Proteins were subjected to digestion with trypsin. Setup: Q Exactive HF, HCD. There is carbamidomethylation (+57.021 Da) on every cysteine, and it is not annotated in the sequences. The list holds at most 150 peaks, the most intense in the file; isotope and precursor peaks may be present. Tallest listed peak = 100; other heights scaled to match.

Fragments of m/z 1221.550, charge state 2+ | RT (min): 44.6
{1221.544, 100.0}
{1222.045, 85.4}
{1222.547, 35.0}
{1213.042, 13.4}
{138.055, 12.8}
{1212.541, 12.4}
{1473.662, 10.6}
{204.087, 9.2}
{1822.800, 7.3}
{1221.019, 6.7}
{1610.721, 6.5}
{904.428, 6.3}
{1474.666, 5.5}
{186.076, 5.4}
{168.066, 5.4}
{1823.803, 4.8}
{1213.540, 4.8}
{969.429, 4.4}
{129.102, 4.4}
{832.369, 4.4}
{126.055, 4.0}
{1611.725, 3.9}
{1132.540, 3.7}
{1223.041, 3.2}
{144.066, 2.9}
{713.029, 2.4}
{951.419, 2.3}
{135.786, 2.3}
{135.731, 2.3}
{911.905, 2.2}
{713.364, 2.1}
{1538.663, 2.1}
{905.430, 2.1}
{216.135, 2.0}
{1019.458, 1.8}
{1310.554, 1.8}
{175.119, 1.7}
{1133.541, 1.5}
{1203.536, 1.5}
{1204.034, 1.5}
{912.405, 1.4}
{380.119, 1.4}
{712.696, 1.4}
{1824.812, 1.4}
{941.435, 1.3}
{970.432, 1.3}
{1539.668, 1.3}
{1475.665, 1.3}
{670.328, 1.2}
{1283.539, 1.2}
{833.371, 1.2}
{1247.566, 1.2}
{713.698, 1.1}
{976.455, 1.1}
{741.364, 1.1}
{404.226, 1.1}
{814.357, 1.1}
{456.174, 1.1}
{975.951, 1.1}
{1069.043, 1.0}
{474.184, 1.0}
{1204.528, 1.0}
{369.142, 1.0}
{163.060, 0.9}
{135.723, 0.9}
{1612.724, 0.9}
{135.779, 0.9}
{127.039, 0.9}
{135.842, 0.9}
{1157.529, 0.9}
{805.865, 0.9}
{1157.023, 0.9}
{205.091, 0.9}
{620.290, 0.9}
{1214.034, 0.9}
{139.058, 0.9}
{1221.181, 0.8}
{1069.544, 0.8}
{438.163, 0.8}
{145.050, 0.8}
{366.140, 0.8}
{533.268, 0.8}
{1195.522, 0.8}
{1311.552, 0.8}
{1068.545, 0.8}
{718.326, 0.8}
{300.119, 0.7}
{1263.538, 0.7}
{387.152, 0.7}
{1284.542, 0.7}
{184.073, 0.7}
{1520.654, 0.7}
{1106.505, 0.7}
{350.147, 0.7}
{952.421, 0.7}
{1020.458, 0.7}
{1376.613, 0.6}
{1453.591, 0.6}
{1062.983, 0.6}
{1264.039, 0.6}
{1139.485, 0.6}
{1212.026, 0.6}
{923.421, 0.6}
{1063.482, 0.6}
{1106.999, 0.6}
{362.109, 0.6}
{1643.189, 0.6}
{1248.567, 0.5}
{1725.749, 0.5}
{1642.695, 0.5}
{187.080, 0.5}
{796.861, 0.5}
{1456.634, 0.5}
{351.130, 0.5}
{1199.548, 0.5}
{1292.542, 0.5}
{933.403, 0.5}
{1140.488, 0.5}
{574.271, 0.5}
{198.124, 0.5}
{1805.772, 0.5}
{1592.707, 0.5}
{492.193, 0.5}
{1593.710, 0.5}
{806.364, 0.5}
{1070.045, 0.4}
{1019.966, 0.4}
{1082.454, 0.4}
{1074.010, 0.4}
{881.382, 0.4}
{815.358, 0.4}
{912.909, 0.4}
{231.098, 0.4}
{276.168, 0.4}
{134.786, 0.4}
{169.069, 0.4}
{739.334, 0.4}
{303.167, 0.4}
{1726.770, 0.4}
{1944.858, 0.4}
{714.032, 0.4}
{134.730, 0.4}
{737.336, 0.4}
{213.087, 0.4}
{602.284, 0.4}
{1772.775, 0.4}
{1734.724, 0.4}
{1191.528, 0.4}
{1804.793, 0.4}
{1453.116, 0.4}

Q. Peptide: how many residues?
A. The peptide has 21 residues.

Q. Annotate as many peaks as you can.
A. {"175.119": "y1+", "276.168": "y2+", "404.226": "y3+", "533.268": "y4+", "670.328": "y5+", "741.364": "y6+", "904.428": "y7+", "1019.458": "y8+", "1132.540": "y9+", "1247.566": "y10+", "1376.613": "y11+", "1473.662": "y12+", "737.336": "y12++", "1610.721": "y13+", "805.865": "y13++", "1725.749": "y14+", "1822.800": "y15+", "911.905": "y15++", "975.951": "y16++", "1062.983": "y18++", "1106.505": "y19++", "1157.023": "y20++", "231.098": "b2+", "492.193": "b5+", "620.290": "b6+", "832.369": "b8+", "969.429": "b9+", "1195.522": "b11+", "1310.554": "b12+", "1538.663": "b14+", "1772.775": "b16+", "1456.634": "y12-NH3+", "1592.707": "y13-H2O+", "796.861": "y13-H2O++", "1804.793": "y15-H2O+", "1805.772": "y15-NH3+", "213.087": "b2-H2O+", "300.119": "b3-H2O+", "387.152": "b4-H2O+", "474.184": "b5-H2O+", "602.284": "b6-H2O+", "814.357": "b8-H2O+", "951.419": "b9-H2O+", "1292.542": "b12-H2O+", "1520.654": "b14-H2O+", "941.435": "a9+", "1212.541": "parent-H2O++", "1221.544": "parent++", "198.124": "internal-SK-H2O", "216.135": "internal-SK", "303.167": "internal-SSK", "350.147": "internal-PDH", "806.364": "y13++ iso1", "815.358": "b8-H2O+ iso1", "833.371": "b8+ iso1", "905.430": "y7+ iso1", "912.405": "y15++ iso1", "912.909": "y15++ iso2", "952.421": "b9-H2O+ iso1", "970.432": "b9+ iso1", "976.455": "y16++ iso1", "1020.458": "y8+ iso1", "1063.482": "y18++ iso1", "1106.999": "y19++ iso1", "1133.541": "y9+ iso1", "1157.529": "y20++ iso1", "1213.042": "parent-H2O++ iso1", "1213.540": "parent-H2O++ iso2", "1214.034": "parent-H2O++ iso3", "1222.045": "parent++ iso1", "1222.547": "parent++ iso2", "1223.041": "parent++ iso3", "1248.567": "y10+ iso1", "1311.552": "b12+ iso1", "1474.666": "y12+ iso1", "1475.665": "y12+ iso2", "1539.668": "b14+ iso1", "1593.710": "y13-H2O+ iso1", "1611.725": "y13+ iso1", "1612.724": "y13+ iso2", "1823.803": "y15+ iso1", "1824.812": "y15+ iso2"}

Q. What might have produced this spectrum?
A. ETSSSKPDHPEDIDYAHEQTR (prob. 99%)

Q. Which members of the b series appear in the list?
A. b2, b5, b6, b8, b9, b11, b12, b14 and b16.

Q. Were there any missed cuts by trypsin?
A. No, none.